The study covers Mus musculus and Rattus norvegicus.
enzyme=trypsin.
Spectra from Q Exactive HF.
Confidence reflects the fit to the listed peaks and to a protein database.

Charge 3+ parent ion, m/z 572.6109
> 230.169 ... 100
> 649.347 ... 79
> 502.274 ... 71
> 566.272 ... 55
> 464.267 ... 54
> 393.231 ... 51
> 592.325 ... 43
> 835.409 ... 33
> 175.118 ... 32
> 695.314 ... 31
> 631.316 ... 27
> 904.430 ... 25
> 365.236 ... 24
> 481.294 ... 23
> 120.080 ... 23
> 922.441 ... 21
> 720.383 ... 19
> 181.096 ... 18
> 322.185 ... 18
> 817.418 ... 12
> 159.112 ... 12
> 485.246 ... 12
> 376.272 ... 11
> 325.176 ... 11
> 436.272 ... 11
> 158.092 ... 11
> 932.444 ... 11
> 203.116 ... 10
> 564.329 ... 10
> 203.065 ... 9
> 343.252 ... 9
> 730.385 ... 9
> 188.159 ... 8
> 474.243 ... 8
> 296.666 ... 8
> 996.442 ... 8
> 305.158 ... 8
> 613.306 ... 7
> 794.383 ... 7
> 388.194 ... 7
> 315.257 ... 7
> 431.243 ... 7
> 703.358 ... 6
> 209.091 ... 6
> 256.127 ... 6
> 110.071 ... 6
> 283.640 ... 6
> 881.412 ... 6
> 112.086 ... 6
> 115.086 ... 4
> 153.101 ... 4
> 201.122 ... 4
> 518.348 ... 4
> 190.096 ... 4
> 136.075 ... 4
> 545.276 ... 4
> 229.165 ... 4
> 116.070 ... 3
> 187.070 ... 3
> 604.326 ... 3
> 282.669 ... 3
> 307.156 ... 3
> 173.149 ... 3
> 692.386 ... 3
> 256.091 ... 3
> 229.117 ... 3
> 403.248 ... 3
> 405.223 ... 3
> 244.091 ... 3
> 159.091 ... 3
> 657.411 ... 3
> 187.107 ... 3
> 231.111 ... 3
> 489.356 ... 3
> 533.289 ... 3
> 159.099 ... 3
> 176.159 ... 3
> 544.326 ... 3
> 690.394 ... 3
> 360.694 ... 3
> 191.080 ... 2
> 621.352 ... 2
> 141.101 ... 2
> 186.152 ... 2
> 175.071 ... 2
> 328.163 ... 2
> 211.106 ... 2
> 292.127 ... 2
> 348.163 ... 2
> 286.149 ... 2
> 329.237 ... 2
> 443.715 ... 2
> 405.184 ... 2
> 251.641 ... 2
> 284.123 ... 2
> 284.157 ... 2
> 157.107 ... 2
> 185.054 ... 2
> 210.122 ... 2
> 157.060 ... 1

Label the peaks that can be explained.
175.118 y1 +R | 322.185 y2 +F | 566.272 y4 +PM[Oxidation] | 283.640 y4++ | 695.314 y5 +E | 348.163 y5++ | 794.383 y6 +V | 881.412 y7 +S | 996.442 y8 +D | 393.231 b1 +[TMT6plex]-Y | 464.267 b2 +A | 592.325 b3 +Q | 649.347 b4 +G | 720.383 b5 +A | 835.409 b6 +D | 922.441 b7 +S | 157.107 y1-H2O | 158.092 y1-NH3 | 305.158 y2-NH3 | 405.223 y3-CH4SO | 502.274 y4-CH4SO | 251.641 y4-CH4SO++ | 631.316 y5-CH4SO | 730.385 y6-CH4SO | 817.418 y7-CH4SO | 932.444 y8-CH4SO | 703.358 b5-NH3 | 904.430 b7-H2O | 365.236 a1 | 436.272 a2 | 564.329 a3 | 621.352 a4 | 692.386 a5 | 159.112 internal SV-CO | 175.071 internal DS-CO | 185.054 internal DS-H2O | 187.070 internal AD | 187.107 internal SV | 201.122 internal VE-CO | 203.065 internal DS | 211.106 internal VE-H2O | 229.117 internal VE | 244.091 internal GAD | 112.086 imm(R-NH3) | 120.080 imm(F) | 136.075 imm(Y) | 230.169 intact tag

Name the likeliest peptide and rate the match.
[TMT6plex]-YAQGADSVEPM[Oxidation]FR - high

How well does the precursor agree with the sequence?
With a calculated m/z of 572.6135, the error comes to -4.6 ppm.

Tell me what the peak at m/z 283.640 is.
At m/z 283.640: y4++, corresponding to the last 4 residues (PMFR), charge 2+.

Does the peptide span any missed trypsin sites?
Missed sites: 0.

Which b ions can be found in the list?
b1, b2, b3, b4, b5, b6 and b7.